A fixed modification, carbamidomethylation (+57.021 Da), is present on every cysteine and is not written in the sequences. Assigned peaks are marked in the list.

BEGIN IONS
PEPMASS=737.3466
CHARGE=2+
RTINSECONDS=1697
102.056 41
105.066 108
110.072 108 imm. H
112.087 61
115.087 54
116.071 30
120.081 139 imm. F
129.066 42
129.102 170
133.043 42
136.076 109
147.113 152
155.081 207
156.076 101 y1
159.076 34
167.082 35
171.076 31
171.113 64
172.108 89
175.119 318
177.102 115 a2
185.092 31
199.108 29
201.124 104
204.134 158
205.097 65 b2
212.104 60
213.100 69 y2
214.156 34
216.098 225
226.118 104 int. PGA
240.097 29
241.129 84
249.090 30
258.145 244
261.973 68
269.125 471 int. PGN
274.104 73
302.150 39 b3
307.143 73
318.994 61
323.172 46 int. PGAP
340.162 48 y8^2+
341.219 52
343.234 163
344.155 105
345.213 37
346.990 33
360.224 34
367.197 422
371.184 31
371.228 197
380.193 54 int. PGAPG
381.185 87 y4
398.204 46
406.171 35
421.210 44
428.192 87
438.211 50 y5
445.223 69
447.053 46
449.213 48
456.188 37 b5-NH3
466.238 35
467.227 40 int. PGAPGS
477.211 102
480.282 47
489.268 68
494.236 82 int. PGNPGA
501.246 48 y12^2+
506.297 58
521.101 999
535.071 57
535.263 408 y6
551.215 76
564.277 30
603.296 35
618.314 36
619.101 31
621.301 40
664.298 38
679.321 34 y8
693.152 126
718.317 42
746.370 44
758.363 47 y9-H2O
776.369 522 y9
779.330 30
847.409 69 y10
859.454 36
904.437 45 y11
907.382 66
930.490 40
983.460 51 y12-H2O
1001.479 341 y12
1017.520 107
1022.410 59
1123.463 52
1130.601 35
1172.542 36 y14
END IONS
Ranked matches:
1. GFPGNPGAPGSPGPAGH: 0.99
Mods: none | Monoisotopic mass: 1472.6797 Da | Share of listed intensity explained: 33% | Cleavages seen: 12 of 16 | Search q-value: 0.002 | Protein: Collagen type III alpha 1 chain (COL3A1, A0A8C0MYN9) | Protein positions: 1110-1126 | Precursor neutral mass: 1472.679 Da | Termini: one end was not made by the enzyme | Stretches of unproven order: G1-F2, G4-N5, G10-S11, P14-A15

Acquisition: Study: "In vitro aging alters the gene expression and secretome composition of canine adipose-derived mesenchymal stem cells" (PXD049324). Sample source (organism): Canis lupus familiaris. Sample details: strain: adipose-derived mesenchymal stem cells; material: secretome (conditioned culture medium); health: healthy donor; medium: serum-free DMEM low glucose, 48 h; extract: TCA/deoxycholate protein precipitation, trypsin digest. Protein cleavage by trypsin. Spectra were acquired on Q Exactive Plus.